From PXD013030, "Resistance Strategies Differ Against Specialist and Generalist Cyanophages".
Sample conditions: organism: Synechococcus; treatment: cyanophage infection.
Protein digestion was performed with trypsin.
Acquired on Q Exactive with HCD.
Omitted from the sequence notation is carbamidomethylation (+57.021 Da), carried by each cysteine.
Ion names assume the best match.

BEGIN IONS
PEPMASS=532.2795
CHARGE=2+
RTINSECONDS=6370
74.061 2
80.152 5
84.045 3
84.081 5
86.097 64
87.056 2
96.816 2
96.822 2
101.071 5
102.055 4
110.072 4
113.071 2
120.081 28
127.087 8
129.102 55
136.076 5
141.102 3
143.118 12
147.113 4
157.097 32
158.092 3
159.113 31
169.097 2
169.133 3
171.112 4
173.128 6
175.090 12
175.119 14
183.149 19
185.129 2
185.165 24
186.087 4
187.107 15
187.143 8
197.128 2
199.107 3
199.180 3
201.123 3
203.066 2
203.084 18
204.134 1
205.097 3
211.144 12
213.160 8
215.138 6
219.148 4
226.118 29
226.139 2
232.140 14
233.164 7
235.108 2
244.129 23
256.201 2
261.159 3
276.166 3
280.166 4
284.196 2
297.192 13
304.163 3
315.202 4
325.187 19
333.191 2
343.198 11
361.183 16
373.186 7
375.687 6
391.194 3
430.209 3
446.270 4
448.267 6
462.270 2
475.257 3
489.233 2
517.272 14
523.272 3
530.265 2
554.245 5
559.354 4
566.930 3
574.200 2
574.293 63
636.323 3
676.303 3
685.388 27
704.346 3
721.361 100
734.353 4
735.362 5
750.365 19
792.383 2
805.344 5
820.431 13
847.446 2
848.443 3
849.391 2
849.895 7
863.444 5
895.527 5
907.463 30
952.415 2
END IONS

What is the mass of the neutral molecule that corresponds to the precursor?
1062.544 Da, the result of (m/z minus 1.00728) times 2.

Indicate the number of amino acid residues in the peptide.
The peptide is 11 residues long.

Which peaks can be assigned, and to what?
mz,ion
175.119,y(1) +R
304.163,y(2) +E
361.183,y(3) +G
517.272,y(5) +GV
574.293,y(6) +G
721.361,y(7) +F
820.431,y(8) +V
907.463,y(9) +S
157.097,b(2) +GV
244.129,b(3) +S
343.198,b(4) +V
158.092,y(1)-NH3
226.118,b(3)-H2O
325.187,b(4)-H2O
129.102,a(2)
315.202,a(4)
523.272,prec-H2O 2+
159.113,internal VS-CO
169.097,internal VS-H2O
187.107,internal VS
205.097,internal FG
391.194,internal SVFG
84.045,E-H2O immonium
102.055,E immonium
120.081,F immonium

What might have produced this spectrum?
#1 GVSVFGGVGER (prob. 99%)

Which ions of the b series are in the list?
b2, b3 and b4.

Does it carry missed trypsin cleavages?
Zero.

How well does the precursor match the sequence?
Theoretical m/z 532.2802; mass error -1.3 ppm.